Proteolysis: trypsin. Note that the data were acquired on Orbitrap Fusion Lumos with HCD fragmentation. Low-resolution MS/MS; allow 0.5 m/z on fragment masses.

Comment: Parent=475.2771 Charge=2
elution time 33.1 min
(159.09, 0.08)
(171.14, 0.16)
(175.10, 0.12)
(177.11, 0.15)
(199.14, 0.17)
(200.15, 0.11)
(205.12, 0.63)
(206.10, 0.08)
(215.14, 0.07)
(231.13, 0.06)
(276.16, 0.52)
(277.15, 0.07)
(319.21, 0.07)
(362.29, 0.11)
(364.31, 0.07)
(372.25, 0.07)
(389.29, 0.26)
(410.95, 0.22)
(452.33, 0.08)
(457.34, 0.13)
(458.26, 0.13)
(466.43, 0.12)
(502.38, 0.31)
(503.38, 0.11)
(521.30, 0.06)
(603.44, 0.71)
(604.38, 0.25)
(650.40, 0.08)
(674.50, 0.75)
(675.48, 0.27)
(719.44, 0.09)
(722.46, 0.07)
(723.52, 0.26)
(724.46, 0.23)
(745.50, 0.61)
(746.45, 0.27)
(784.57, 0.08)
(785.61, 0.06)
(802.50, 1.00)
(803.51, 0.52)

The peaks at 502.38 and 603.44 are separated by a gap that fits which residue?
The gap comes to 101.06. The residue that fits is threonine (T), residue mass 101.05.

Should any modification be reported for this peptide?
None to report.

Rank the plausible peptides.
FGAATLLTR 0.99

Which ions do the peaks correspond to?
802.50  y(8)
674.50  y(6)
603.44  y(5)
205.12  b(2)
745.50  y(7)
803.51  y(8) 13C
276.16  y(2) or b(3)
502.38  y(4)
746.45  y(7) 13C
675.48  y(6) 13C
389.29  y(3)
604.38  y(5) 13C
177.11  a(2)
175.10  y(1)
466.43  precursor-H2O 2+
503.38  y(4) 13C
784.57  y(8)-H2O
364.31  y(7)-H2O 2+
372.25  y(3)-NH3
319.21  a(4)

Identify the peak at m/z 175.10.
The m/z 175.10 peak is y(1), meaning the last residue (R), charge 1+.

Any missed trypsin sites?
No, none.

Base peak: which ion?
That's y(8) at m/z 802.50, in other words the last 8 residues (GAATLLTR), charge 1+.